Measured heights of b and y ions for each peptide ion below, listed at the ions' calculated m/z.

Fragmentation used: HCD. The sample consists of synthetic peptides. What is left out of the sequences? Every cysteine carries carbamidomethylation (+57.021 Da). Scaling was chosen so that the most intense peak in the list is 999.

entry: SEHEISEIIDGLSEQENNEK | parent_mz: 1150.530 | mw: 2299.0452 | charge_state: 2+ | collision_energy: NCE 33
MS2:
147.113	62 <y1>
217.082	45 <b2>
354.141	634 <b3>
390.198	91 <y3>
483.183	999 <b4>
504.241	187 <y4>
596.267	418 <b5>
633.284	115 <y5>
683.299	91 <b6>
761.342	122 <y6>
812.342	203 <b7>
890.385	74 <y7>
925.426	167 <b8>
977.417	155 <y8>
1147.523	249 <y10>
1210.559	55 <b11>
1262.550	156 <y11>
1375.634	176 <y12>
1488.718	65 <y13>
1704.792	59 <y15>
1817.876	60 <y16>
END

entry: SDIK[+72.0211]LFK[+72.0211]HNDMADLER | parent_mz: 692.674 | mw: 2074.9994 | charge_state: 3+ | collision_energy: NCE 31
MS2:
175.119	999 <y1>
203.066	265 <b2>
209.126	58 <y3 2+>
302.158	239 <y5 2+>
304.162	39 <y2>
316.150	125 <b3>
417.246	287 <y3>
488.771	28 <b7 2+>
516.266	163 <b4>
532.273	322 <y4>
550.743	279 <y9 2+>
614.322	73 <b9 2+>
650.801	219 <y10 2+>
724.335	76 <y11 2+>
734.350	245 <y6>
776.419	180 <b6>
780.877	253 <y12 2+>
849.377	308 <y7>
880.935	387 <y13 2+>
937.477	41 <y14 2+>
963.420	191 <y8>
976.535	70 <b7>
994.991	82 <y15 2+>
1100.479	157 <y9>
1113.594	106 <b8>
1300.595	22 <y10>
1447.663	10 <y11>
END

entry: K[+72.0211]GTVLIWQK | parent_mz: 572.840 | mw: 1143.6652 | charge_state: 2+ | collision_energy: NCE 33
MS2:
147.113	392 <y1>
258.145	940 <b2>
275.171	316 <y2>
359.193	622 <b3>
458.261	107 <b4>
461.251	999 <y3>
571.345	191 <b5>
574.335	423 <y4>
684.429	61 <b6>
687.419	527 <y5>
786.487	285 <y6>
870.508	69 <b7>
887.535	287 <y7>
944.556	509 <y8>
END

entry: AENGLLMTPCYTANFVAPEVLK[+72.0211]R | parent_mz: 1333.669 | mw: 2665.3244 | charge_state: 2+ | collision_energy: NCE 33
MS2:
175.119	769 <y1>
372.151	255 <b4>
485.235	411 <b5>
813.483	999 <y6>
884.520	807 <y7>
1130.657	421 <y9>
1315.737	208 <y11>
1416.785	497 <y12>
END

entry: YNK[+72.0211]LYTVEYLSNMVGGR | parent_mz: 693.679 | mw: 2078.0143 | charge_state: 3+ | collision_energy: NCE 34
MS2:
175.119	126 <y1>
232.140	96 <y2>
278.114	37 <b2>
289.162	255 <y3>
388.230	278 <y4>
428.216	27 <b6 2+>
478.230	342 <b3>
519.271	162 <y5>
591.314	155 <b4>
633.314	299 <y6>
663.330	15 <y12 2+>
720.346	999 <y7>
754.377	73 <b5>
833.430	349 <y8>
855.425	92 <b6>
954.493	35 <b7>
996.493	268 <y9>
1083.536	82 <b8>
1125.536	151 <y10>
1224.604	14 <y11>
1246.599	16 <b9>
END

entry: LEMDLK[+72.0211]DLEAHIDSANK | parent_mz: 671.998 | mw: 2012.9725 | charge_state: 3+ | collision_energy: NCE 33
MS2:
131.081	9 <y2 2+>
147.113	317 <y1>
243.134	999 <b2>
261.156	196 <y2>
332.193	68 <y3>
374.174	27 <b3>
392.701	56 <y7 2+>
419.225	261 <y4>
428.220	89 <y8 2+>
489.201	101 <b4>
492.741	37 <y9 2+>
534.252	306 <y5>
549.283	109 <y10 2+>
602.285	13 <b5>
606.796	223 <y11 2+>
647.336	223 <y6>
706.854	404 <y12 2+>
763.396	195 <y13 2+>
784.395	318 <y7>
820.910	213 <y14 2+>
855.432	404 <y8>
877.419	40 <b15 2+>
886.430	235 <y15 2+>
917.428	52 <b7>
934.441	46 <b16 2+>
950.951	47 <y16 2+>
984.474	354 <y9>
1097.559	298 <y10>
1212.585	625 <y11>
1412.702	210 <y12>
1525.786	25 <y13>
1640.813	22 <y14>
END

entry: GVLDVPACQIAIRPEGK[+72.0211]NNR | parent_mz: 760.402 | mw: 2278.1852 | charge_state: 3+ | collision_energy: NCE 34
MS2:
157.097	919 <b2>
175.119	568 <y1>
270.181	378 <b3>
385.208	999 <b4>
484.277	290 <b5>
521.773	94 <y8 2+>
613.834	328 <y10 2+>
660.342	382 <y5>
670.376	292 <y11 2+>
734.405	274 <y12 2+>
886.438	461 <y7>
939.001	139 <b17 2+>
END

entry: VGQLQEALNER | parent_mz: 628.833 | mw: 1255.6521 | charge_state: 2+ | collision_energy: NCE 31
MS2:
157.097	433 <b2>
175.119	525 <y1>
285.156	368 <b3>
304.162	55 <y2>
398.240	203 <b4>
418.204	112 <y3>
430.217	63 <y7 2+>
486.759	3 <y8 2+>
526.298	999 <b5>
531.289	145 <y4>
550.788	3 <y9 2+>
602.326	370 <y5>
655.341	30 <b6>
726.378	26 <b7>
731.368	287 <y6>
859.427	458 <y7>
953.505	522 <b9>
972.511	226 <y8>
1100.569	30 <y9>
1157.591	47 <y10>
END

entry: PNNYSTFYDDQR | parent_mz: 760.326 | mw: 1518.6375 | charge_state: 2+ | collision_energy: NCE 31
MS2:
175.119	327 <y1>
212.103	680 <b2>
303.178	742 <y2>
326.146	679 <b3>
418.204	104 <y3>
422.185	5 <y6 2+>
489.209	169 <b4>
533.231	116 <y4>
576.241	25 <b5>
696.295	261 <y5>
843.363	352 <y6>
944.411	624 <y7>
1031.443	999 <y8>
1102.448	32 <b9>
1194.506	261 <y9>
1217.475	10 <b10>
1308.549	101 <y10>
1422.592	53 <y11>
END

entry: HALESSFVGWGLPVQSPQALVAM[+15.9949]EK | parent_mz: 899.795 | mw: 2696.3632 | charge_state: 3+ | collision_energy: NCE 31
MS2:
147.113	341 <y1>
209.103	45 <b2>
226.119	551 <b4 2+>
297.152	200 <y5 2+>
313.151	120 <b6 2+>
322.187	208 <b3>
389.212	27 <y7 2+>
423.191	408 <y3>
436.219	28 <b8 2+>
451.230	117 <b4>
464.730	262 <b9 2+>
494.228	449 <y4>
501.768	249 <y9 2+>
538.262	276 <b5>
545.284	92 <y10 2+>
593.296	548 <y5>
625.294	19 <b6>
706.380	96 <y6>
707.374	393 <y13 2+>
763.916	34 <y14 2+>
772.362	195 <b7>
777.417	165 <y7>
871.431	815 <b8>
885.466	26 <y16 2+>
928.452	604 <b9>
963.511	23 <y18 2+>
1002.529	422 <y9>
1089.561	658 <y10>
1114.532	189 <b10>
1171.553	370 <b11>
1188.599	82 <y22 2+>
1217.620	122 <y11>
1284.637	999 <b12>
1316.688	47 <y12>
1413.741	415 <y13>
1583.846	46 <y15>
END

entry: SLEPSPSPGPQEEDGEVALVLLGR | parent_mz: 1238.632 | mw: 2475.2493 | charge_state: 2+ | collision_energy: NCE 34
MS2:
175.119	142 <y1>
201.123	183 <b2>
232.140	202 <y2>
330.166	79 <b3>
345.224	162 <y3>
458.309	318 <y4>
514.251	54 <b5>
557.377	181 <y5>
670.461	147 <y6>
741.498	149 <y7>
812.931	110 <y15 2+>
840.567	80 <y8>
841.441	65 <y16 2+>
889.968	999 <y17 2+>
933.484	62 <y18 2+>
982.010	218 <y19 2+>
1026.631	361 <y10>
1074.053	223 <y21 2+>
1141.658	176 <y11>
1270.700	179 <y12>
1399.743	166 <y13>
1624.854	152 <y15>
1681.875	114 <y16>
1778.928	300 <y17>
1865.960	74 <y18>
END

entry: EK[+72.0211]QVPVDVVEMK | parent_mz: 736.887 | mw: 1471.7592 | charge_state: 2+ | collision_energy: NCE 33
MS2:
147.113	52 <y1>
278.153	94 <y2>
330.166	304 <b2>
407.196	91 <y3>
458.225	231 <b3>
458.744	45 <y8 2+>
506.264	134 <y4>
557.293	24 <b4>
605.333	118 <y5>
720.360	96 <y6>
819.428	27 <y7>
868.441	15 <b7>
916.481	999 <y8>
1015.549	166 <y9>
1143.608	89 <y10>
END

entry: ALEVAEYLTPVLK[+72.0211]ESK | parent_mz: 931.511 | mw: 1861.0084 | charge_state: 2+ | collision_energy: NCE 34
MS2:
147.113	129 <y1>
185.128	594 <b2>
234.145	78 <y2>
314.171	669 <b3>
363.187	91 <y3>
413.239	204 <b4>
484.277	86 <b5>
563.304	372 <y4>
613.319	84 <b6>
676.388	328 <y5>
776.383	97 <b7>
872.509	999 <y7>
889.467	142 <b8>
973.556	688 <y8>
1086.641	332 <y9>
1249.704	355 <y10>
1378.746	277 <y11>
1449.784	307 <y12>
END

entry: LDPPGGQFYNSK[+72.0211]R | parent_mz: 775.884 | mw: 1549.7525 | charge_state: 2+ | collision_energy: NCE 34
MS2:
175.119	354 <y1>
229.118	130 <b2>
375.235	29 <y2>
462.267	36 <y3>
576.310	49 <y4>
613.302	332 <y10 2+>
661.828	999 <y11 2+>
688.828	59 <b12 2+>
739.373	124 <y5>
886.442	103 <y6>
1128.543	117 <y9>
1225.596	253 <y10>
1322.649	59 <y11>
END